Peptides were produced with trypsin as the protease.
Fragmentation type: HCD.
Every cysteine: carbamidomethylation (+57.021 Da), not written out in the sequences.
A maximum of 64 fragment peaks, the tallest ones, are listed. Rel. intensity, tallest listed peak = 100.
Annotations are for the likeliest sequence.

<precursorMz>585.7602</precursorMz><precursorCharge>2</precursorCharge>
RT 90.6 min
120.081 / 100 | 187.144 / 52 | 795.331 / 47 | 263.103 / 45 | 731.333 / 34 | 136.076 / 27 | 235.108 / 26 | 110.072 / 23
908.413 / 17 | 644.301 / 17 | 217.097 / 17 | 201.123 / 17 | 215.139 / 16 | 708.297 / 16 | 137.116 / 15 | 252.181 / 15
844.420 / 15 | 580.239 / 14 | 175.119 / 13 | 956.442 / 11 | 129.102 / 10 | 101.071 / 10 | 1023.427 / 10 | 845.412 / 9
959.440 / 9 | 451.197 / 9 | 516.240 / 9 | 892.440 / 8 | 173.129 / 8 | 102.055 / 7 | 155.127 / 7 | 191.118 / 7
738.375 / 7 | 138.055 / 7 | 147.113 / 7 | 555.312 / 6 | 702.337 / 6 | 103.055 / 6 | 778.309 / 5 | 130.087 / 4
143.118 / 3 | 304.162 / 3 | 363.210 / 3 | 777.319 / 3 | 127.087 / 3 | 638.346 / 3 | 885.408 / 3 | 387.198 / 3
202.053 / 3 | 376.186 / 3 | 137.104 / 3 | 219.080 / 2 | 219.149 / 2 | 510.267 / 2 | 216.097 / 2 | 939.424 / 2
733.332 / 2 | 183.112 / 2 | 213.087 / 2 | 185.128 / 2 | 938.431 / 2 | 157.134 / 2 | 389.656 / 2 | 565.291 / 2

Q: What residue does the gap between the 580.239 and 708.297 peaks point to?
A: The separation is 128.058, consistent with glutamine (Q) at residue mass 128.059.

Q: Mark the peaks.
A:
| m/z | ion |
|---|---|
| 175.119 | y1 |
| 304.162 | y2 |
| 451.197 | y3 |
| 580.239 | y4 |
| 708.297 | y5 |
| 795.331 | y6 |
| 908.413 | y7 |
| 263.103 | b2 |
| 376.186 | b3 |
| 387.198 | y3-CH4SO |
| 516.240 | y4-CH4SO |
| 644.301 | y5-CH4SO |
| 731.333 | y6-CH4SO |
| 777.319 | y6-H2O |
| 778.309 | y6-NH3 |
| 389.656 | y6-NH3++ |
| 844.420 | y7-CH4SO |
| 959.440 | y8-CH4SO |
| 235.108 | a2 |
| 173.129 | LS-CO internal |
| 183.112 | LS-H2O internal |
| 201.123 | LS internal |
| 216.097 | SQ internal |
| 101.071 | imm(Q) |
| 102.055 | imm(E) |
| 120.081 | imm(F) |

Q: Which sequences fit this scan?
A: FDLSQEM(+15.99)ER, probability 0.99

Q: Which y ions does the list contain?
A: y1, y2, y3, y4, y5, y6 and y7.